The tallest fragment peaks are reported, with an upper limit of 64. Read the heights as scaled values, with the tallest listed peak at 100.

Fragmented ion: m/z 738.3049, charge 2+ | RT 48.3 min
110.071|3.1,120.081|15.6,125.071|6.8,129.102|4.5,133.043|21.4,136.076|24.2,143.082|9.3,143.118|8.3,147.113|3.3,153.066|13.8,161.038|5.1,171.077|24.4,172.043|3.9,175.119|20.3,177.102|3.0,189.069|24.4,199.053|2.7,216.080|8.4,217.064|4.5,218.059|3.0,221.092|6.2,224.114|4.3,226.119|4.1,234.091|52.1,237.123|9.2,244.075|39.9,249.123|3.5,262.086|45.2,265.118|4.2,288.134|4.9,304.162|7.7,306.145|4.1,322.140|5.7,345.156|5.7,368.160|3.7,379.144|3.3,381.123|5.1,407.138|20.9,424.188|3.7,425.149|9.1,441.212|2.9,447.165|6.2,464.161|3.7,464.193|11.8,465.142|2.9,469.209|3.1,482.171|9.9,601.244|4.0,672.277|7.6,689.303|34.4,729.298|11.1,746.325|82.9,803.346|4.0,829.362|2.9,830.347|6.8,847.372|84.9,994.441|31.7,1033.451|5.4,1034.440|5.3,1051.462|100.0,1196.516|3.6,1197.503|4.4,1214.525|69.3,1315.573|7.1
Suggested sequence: C[+57.0215]TYGFTGPQC[+57.0215]ER (99%)
Formula: C61H90N18O21S2
Theoretical neutral mass: 1474.5969 Da
Intensity explained: 83%
Bonds covered: 10 of 11
Source protein: Fibrillin-1 (FBN1, P35555)
Location: 168-179
Neutral mass: 1474.595 Da
Stretches of unproven order: P8-Q9
Interpreted peaks: y1 175.119 | y2 304.162 | y3 464.193 | y5 689.303 | y6 746.325 | y7 847.372 | y7²⁺ 424.188 | y8 994.441 | y9 1051.462 | y10 1214.525 | y11 1315.573 | b2 262.086 | b3 425.149 | b4 482.171 | y3-NH3 447.165 | y5-NH3 672.277 | y7-H2O 829.362 | y7-NH3 830.347 | y9-H2O 1033.451 | y9-NH3 1034.440 | y10-H2O 1196.516 | y10-NH3 1197.503 | b2-H2O 244.075 | b3-H2O 407.138 | b4-H2O 464.161 | a1 133.043 | a2 234.091 | precursor-H2O²⁺ 729.298 | internal YG 221.092 | internal PQ 226.119 | internal TY-CO 237.123 | internal FT 249.123 | internal TY 265.118 | internal GFT-H2O 288.134 | internal GFT 306.145 | internal TYG 322.140 | internal YGF 368.160 | internal TYGF 469.209 | F immonium 120.081 | Y immonium 136.076

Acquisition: The origin of the sample is Homo sapiens. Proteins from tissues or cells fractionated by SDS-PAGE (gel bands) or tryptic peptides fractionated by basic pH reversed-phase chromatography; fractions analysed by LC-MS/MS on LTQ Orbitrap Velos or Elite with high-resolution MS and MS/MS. The sample: clinical group: histologically normal; time: fetal; material: placenta; extract: basic reversed-phase peptide fractionation; method: basic reversed-phase fractionation, LTQ Orbitrap Elite; fraction: 17. Fragmentation used: HCD.